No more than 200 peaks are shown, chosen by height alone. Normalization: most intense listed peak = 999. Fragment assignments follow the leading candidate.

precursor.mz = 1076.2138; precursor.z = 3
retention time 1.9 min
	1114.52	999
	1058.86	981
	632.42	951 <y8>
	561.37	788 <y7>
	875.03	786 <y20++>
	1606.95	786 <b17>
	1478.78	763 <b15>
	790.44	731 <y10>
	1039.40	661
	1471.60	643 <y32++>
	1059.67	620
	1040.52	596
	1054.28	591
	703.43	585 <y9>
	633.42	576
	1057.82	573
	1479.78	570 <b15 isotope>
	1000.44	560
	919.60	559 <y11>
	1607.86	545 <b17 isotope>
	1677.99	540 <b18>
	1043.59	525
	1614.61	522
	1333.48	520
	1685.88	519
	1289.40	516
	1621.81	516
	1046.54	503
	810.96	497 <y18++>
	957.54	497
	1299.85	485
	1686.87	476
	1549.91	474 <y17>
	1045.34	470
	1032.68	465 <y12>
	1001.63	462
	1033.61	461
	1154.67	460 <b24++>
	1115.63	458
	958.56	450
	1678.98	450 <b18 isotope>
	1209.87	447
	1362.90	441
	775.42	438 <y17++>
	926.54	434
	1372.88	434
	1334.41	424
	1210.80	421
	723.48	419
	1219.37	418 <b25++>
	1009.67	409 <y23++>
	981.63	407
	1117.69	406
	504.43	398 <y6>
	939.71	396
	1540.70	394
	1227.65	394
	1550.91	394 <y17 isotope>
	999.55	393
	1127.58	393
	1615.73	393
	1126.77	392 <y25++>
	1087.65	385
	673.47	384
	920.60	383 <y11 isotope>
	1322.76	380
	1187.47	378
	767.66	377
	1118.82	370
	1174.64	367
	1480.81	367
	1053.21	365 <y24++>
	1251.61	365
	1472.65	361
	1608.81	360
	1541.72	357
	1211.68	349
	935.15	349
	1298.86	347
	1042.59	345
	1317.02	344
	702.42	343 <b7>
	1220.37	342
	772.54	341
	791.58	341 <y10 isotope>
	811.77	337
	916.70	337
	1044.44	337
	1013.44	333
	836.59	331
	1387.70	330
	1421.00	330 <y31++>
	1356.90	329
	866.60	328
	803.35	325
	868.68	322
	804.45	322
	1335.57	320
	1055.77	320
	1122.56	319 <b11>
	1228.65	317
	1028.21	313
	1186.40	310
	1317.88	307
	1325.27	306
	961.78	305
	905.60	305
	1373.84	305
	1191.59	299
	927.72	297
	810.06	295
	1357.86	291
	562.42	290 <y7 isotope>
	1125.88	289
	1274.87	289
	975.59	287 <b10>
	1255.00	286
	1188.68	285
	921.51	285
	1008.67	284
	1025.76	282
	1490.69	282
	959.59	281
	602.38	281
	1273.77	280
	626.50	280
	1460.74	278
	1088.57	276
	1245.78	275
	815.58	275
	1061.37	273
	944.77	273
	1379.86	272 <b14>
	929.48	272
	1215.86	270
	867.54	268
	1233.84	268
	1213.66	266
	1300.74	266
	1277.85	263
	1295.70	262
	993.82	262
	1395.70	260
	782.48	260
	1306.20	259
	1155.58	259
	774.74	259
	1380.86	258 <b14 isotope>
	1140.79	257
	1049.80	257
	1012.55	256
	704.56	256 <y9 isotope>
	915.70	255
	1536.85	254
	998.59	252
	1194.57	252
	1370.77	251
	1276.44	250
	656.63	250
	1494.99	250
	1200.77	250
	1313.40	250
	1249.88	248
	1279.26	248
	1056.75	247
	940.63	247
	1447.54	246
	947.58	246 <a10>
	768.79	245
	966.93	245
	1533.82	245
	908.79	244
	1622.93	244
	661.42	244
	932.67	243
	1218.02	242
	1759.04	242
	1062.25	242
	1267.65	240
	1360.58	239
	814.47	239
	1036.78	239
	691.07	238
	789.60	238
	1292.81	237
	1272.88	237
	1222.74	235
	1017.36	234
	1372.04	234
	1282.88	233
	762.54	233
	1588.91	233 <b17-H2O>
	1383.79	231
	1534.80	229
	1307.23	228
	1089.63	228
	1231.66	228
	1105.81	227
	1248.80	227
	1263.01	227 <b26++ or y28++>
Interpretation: ALTTDSLSSVFSGLVGAAP[Oxidation]AAVYIESAAGTAAGGK
How sure: 50%
Alternative assignments: anything else, probability 50%
Observed mass: 3225.620 Da

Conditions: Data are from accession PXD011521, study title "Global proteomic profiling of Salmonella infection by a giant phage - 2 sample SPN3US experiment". The digesting enzyme was trypsin. For these measurements the instrument was LTQ Orbitrap Velos. The fragment scans are low resolution (about ±0.5 m/z).